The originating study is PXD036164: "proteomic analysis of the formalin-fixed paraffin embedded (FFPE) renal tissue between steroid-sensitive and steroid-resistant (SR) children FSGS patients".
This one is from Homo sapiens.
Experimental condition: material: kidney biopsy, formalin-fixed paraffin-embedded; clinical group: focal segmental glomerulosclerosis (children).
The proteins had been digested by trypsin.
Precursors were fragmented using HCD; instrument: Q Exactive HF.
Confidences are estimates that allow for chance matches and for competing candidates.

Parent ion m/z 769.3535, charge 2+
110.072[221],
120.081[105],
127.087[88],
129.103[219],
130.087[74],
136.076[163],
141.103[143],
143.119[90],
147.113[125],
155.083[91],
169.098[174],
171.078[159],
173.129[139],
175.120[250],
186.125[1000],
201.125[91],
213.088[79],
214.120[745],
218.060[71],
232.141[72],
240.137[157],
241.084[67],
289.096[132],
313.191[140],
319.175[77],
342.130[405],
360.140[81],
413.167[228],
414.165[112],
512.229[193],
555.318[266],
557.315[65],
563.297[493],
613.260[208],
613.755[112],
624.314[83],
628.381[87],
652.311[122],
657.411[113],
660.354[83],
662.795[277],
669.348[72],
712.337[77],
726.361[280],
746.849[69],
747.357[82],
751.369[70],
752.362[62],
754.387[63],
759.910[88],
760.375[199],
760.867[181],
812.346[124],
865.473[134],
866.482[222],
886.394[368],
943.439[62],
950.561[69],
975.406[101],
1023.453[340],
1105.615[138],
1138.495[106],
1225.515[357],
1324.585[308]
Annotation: 175.120 = y1+; 232.141 = y2+; 319.175 = y3+; 563.297 = y5+; 726.361 = y6+; 886.394 = y7+; 1023.453 = y8+; 512.229 = y8++; 1225.515 = y10+; 613.260 = y10++; 1324.585 = y11+; 662.795 = y11++; 712.337 = y12++; 214.120 = b2+; 313.191 = b3+; 652.311 = b6+; 812.346 = b7+; 975.406 = b8+; 186.125 = a2+; 624.314 = a6+; 110.072 = immonium H; 120.081 = immonium F; 136.076 = immonium Y
Sequence: [Carbamidomethyl]-GVVSDHC[Carbamidomethyl]YPFSGR, strong
Mods: carbamidomethylation on the N-terminus and carbamidomethylation on C7 | Formula: C66H96N20O21S | Theoretical neutral mass: 1536.6780 Da | Intensity explained: 55% | From protein: Tubulointerstitial nephritis antigen-like (TINAGL1, Q9GZM7) | Taxon: Homo sapiens | Neutral mass: 1536.692 Da | Order taken from the database: S4-D5, P9-F10